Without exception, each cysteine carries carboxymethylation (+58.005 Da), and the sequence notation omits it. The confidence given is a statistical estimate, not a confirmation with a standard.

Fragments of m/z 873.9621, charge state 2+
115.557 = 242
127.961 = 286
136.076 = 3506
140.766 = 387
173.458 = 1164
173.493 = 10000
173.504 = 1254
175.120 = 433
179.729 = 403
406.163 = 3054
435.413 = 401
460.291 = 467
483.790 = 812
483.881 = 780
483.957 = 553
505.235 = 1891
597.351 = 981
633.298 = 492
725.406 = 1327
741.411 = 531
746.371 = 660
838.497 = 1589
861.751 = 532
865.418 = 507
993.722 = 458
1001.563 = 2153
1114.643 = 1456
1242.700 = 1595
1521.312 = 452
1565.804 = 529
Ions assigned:
175.120: y1
460.291: y4
597.351: y5
725.406: y6
838.497: y7
1001.563: y8
1114.643: y9
1242.700: y10
406.163: b3
505.235: b4
633.298: b5
746.371: b6
136.076: imm Y
ID: [Formyl]-DVYVQLYLQHLTAR (high, 85%); something else (very low, 15%)
Modified residues: formylation on the N-terminus | Molecular formula: C80H123N21O23 | Monoisotopic mass: 1745.9101 Da | Error: -0.2 ppm | Matched intensity: 50% | Bonds covered: 9 of 13 | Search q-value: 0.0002 | Protein: Lamina-associated polypeptide 2, isoform alpha (TMPO, P42166) | Precursor neutral mass: 1745.910 Da

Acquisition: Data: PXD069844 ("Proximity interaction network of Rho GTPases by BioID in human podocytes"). Material from Homo sapiens was analysed. The sample: material: immortalized podocytes, streptavidin pulldown; treatment: BioID bait Cdc42; genotype: wild type. The protease used was trypsin. Instrument used: Orbitrap Fusion.